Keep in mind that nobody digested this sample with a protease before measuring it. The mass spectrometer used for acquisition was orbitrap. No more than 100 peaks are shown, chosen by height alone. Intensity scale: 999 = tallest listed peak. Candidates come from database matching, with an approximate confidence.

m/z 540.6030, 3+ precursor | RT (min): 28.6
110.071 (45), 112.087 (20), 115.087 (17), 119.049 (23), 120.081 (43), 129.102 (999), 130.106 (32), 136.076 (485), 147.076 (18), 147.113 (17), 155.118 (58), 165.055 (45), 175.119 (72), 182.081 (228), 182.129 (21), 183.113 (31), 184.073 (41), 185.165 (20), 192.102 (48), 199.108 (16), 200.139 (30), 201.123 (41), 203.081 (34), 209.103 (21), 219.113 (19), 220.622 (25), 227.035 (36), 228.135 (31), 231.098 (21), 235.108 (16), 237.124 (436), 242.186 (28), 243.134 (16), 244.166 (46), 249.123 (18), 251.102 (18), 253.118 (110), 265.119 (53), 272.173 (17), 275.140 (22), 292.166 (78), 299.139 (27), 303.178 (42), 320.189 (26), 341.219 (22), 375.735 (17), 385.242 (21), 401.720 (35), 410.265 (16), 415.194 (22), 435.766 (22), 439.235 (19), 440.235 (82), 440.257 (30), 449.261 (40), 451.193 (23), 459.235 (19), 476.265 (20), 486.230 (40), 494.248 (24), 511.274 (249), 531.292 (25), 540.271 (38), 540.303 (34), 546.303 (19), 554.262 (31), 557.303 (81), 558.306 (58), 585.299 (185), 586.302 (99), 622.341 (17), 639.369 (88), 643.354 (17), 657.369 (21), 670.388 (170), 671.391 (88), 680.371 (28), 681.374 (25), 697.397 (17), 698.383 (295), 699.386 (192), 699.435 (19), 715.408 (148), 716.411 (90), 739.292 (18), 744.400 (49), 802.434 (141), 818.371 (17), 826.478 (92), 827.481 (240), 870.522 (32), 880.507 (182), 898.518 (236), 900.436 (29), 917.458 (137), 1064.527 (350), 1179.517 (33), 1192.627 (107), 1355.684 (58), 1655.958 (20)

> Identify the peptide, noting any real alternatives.
* TYYKFDYKAHQR (0.99)

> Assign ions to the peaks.
175.119 = y1 | 303.178 = y2 | 440.235 = y3 | 220.622 = y3++ | 511.274 = y4 | 639.369 = y5 | 320.189 = y5++ | 802.434 = y6 | 401.720 = y6++ | 917.458 = y7 | 459.235 = y7++ | 1064.527 = y8 | 1192.627 = y9 | 1355.684 = y10 | 265.119 = b2 | 818.371 = b6 | 494.248 = y4-NH3 | 622.341 = y5-NH3 | 900.436 = y7-NH3 | 237.124 = a2 | 439.235 = int. YKF | 554.262 = int. YKFD | 110.071 = immonium H | 112.087 = immonium R-NH3 | 120.081 = immonium F | 136.076 = immonium Y

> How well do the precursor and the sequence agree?
Theoretical m/z = 540.6037, thus error = -1.3 ppm.

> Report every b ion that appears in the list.
b2 and b6.

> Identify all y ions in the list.
y1, y2, y3, y4, y5, y6, y7, y8, y9 and y10.

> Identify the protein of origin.
Eukaryotic translation initiation factor 3 subunit C-like protein (EIF3CL, B5ME19), residues 511 to 522; number of other genes with the same peptide: 1.